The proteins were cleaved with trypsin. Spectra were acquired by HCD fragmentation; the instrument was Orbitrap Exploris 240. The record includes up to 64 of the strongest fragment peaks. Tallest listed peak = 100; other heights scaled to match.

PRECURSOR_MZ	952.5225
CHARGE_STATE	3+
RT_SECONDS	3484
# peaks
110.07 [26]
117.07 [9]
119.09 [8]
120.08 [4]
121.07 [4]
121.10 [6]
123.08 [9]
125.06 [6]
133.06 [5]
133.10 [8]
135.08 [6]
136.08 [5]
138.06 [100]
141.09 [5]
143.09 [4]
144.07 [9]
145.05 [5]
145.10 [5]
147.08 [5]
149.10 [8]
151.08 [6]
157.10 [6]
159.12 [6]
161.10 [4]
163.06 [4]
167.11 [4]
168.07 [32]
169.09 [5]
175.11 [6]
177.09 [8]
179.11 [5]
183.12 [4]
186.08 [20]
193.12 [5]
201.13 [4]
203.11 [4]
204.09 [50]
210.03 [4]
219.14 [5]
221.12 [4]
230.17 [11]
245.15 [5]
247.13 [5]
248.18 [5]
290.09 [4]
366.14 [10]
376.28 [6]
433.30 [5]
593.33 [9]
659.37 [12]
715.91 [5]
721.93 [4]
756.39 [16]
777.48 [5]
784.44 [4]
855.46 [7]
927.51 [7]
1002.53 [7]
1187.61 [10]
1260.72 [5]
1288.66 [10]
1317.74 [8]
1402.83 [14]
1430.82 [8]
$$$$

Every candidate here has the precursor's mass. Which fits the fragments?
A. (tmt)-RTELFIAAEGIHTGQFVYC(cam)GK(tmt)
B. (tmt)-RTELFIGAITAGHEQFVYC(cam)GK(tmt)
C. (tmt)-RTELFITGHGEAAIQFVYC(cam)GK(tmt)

Answer: A ((tmt)-RTELFIAAEGIHTGQFVYC(cam)GK(tmt)). The matched b and y ions number 15 for A, 8 for B and 7 for C.

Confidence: high
Peak assignments:
| m/z | ion |
|---|---|
| 376.28 | y1+ |
| 433.30 | y2+ |
| 593.33 | y3+ |
| 756.39 | y4+ |
| 855.46 | y5+ |
| 1002.53 | y6+ |
| 1187.61 | y8+ |
| 1288.66 | y9+ |
| 1260.72 | b9+ |
| 1317.74 | b10+ |
| 659.37 | b10++ |
| 1430.82 | b11+ |
| 715.91 | b11++ |
| 784.44 | b12++ |
| 927.51 | b15++ |
| 1402.83 | a11+ |
| 110.07 | imm H |
| 120.08 | imm F |
| 136.08 | imm Y |
| 230.17 | whole tag |